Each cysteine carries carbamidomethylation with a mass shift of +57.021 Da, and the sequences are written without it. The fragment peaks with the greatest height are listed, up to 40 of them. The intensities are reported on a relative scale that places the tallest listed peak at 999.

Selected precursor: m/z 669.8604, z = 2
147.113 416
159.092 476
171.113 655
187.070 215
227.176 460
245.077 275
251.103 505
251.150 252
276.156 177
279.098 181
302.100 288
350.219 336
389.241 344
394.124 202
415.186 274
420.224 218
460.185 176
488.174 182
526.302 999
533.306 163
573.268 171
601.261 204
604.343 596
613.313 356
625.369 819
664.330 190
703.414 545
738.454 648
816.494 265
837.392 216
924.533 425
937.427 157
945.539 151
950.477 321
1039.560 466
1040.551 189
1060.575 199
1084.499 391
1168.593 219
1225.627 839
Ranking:
1. IGEDWIVHLEK, probability 99%
PTMs: none | Theoretical neutral mass: 1337.6980 Da | Error: +6.2 ppm | Matched intensity: 65% | Protein: Alpha-1,4 glucan phosphorylase (100144545, B2CMB5) | Protein positions: 507-517 | Measured neutral mass: 1337.706 Da
Peak identities:
147.113 416 y1
159.092 476 immonium W
171.113 655 b2
187.070 215 internal GE
227.176 460 none
245.077 275 internal ED
251.103 505 none
251.150 252 internal HL
276.156 177 y2
279.098 181 none
302.100 288 internal GED
350.219 336 internal IVH
389.241 344 y3
394.124 202 none
415.186 274 b4
420.224 218 none
460.185 176 none
488.174 182 none
526.302 999 y4
533.306 163 none
573.268 171 a5
601.261 204 b5
604.343 596 none
613.313 356 y10++
625.369 819 y5
664.330 190 none
703.414 545 none
738.454 648 y6
816.494 265 none
837.392 216 none
924.533 425 y7
937.427 157 none
945.539 151 none
950.477 321 b8
1039.560 466 y8
1040.551 189 none
1060.575 199 none
1084.499 391 none
1168.593 219 y9
1225.627 839 y10
Another precursor seems to contribute: DYDELVALSSAR, charge 2, m/z 669.83; its peaks: b2 279.098, b3 394.124, y4 420.224, y5 533.306, y6 604.343, y7 703.414, y8 816.494, y9 945.539

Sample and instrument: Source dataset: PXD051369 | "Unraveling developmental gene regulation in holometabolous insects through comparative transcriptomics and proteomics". The sample material stems from Bombyx mori. Recorded for this sample: material: whole animal; time: pupa, day 3 post-pupation; stage: pupa. Protein cleavage by trypsin. Fragmentation by HCD; spectra measured on Orbitrap Exploris 480.